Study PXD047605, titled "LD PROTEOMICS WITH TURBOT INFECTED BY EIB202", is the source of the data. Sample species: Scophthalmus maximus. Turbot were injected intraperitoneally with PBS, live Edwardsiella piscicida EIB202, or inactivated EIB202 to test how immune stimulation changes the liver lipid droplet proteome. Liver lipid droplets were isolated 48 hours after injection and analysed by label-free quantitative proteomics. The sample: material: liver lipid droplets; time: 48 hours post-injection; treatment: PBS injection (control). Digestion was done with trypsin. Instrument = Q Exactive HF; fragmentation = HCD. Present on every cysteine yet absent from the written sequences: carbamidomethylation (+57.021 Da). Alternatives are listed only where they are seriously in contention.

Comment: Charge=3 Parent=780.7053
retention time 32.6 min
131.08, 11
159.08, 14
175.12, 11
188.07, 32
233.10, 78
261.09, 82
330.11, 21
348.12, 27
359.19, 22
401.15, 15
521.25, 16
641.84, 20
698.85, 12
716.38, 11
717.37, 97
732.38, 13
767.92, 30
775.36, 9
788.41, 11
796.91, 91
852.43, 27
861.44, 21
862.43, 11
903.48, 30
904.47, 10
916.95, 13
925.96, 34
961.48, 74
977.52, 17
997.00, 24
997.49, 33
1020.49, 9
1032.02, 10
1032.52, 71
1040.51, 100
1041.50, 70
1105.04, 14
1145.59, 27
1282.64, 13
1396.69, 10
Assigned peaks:
175.12	y1
521.25	y4
717.37	y6
359.19	y6(2+)
903.48	y8
1032.52	y9
1145.59	y10
1282.64	y11
641.84	y11(2+)
1396.69	y12
698.85	y12(2+)
796.91	y14(2+)
861.44	y15(2+)
925.96	y16(2+)
961.48	y17(2+)
997.00	y18(2+)
1040.51	y19(2+)
1105.04	y20(2+)
261.09	b2
348.12	b3
788.41	y14-NH3(2+)
852.43	y15-H2O(2+)
916.95	y16-H2O(2+)
330.11	b3-H2O
401.15	b4-H2O
233.10	a2
131.08	internal SA-CO
159.08	internal SA
997.49	y18(2+) iso1
Top candidate: MESAAEEPVNHIESVPVSCVR
How sure: 0.99
Molecular formula: C97H158N28O35S2
Precursor error: +2.3 ppm
Intensity explained: 82%
Residues whose order the peaks leave open: P8-V9, S14-V15, P16-V17, S18-V20